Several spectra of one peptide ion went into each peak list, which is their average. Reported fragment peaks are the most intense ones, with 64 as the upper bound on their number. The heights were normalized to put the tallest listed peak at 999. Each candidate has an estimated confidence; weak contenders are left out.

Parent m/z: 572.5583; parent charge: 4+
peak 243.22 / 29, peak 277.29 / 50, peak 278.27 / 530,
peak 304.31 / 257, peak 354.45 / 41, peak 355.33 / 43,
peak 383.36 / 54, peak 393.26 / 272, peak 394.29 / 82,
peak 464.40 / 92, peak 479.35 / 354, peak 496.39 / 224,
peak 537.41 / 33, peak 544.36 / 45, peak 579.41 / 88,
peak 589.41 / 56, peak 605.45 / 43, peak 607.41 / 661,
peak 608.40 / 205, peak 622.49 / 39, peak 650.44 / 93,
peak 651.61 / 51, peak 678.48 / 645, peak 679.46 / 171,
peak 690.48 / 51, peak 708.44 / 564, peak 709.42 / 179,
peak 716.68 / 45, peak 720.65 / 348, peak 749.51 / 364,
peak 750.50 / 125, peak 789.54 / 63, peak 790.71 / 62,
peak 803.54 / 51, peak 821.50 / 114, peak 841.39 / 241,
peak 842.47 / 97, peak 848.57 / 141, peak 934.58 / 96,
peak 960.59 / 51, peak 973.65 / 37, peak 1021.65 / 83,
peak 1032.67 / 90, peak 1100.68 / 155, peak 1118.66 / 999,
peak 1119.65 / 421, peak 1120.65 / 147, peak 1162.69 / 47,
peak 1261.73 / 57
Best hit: VHEIQAAVLAHPSLLTVDDMK
Probability correct: 99%
PTMs: none; Chemical formula: C101H167N27O31S; Monoisotopic mass: 2286.2042 Da; Bonds covered: 12 of 20; Stretches of unproven order: V1-I4, Q5-A6, L9-A10, T16-D18, M20-K21
Assigned peaks:
278.27,y2
304.31,b5^2+ or y5^2+
393.26,y3
394.29,y3 iso1
479.35,b4
537.41,y15^3+
579.41,a5
607.41,y5 or b5
650.44,a6
678.48,b6
679.46,b6 iso1
690.48,y6-H2O
708.44,y6
709.42,y6 iso1
720.65,y13^2+
749.51,b7
750.50,b7 iso1
803.54,y7-H2O
821.50,y7
841.39,y16^2+ or b16^2+
848.57,b8
934.58,y8
1021.65,y9
1032.67,b10
1100.68,y10-H2O
1118.66,y10
1119.65,y10 iso1

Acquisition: Sample species: Zea mays. Fragmentation was carried out by HCD. Fragment m/z values are accurate only to about 0.5.